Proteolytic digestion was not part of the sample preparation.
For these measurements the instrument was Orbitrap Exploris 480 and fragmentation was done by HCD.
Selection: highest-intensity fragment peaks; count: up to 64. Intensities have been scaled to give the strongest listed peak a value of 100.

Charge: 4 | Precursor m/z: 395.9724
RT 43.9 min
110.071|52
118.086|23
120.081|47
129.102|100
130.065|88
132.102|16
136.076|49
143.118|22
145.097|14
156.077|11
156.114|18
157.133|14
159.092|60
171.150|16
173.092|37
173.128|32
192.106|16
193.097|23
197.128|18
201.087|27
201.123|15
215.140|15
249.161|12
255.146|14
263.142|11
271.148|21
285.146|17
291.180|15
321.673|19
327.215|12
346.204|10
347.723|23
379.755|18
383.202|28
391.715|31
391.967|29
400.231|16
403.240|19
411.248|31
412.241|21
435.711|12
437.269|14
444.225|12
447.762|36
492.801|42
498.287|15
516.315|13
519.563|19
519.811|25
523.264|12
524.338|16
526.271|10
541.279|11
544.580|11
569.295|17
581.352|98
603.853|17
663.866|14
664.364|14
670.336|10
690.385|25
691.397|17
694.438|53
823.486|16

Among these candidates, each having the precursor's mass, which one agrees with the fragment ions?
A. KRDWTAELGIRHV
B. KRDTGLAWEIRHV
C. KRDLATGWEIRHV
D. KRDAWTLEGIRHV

It is A, KRDWTAELGIRHV. b and y ion matches: 15 for A, 6 for B, 6 for C and 10 for D.

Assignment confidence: very strong
Annotation: 110.07 H immonium, 118.09 y1, 145.10 TA-CO internal, 159.09 W immonium, 173.09 TA internal, 192.11 b3-NH3^2+, 201.09 AE internal, 255.15 y2, 285.15 b4-NH3^2+, 291.18 y5^2+, 327.22 GIR internal, 347.72 y6^2+, 383.20 b3-NH3, 391.72 precursor-NH3^4+, 391.97 precursor-NH3^4+ isotope, 400.23 b3, 403.24 y7-H2O^2+, 411.25 y3, 412.24 y7^2+, 435.71 b7-NH3^2+, 444.23 b7^2+, 447.76 y8^2+, 498.29 y9^2+, 524.34 y4, 581.35 y5, 663.87 b11^2+, 664.36 b11^2+ isotope, 670.34 b5-NH3, 694.44 y6, 823.49 y7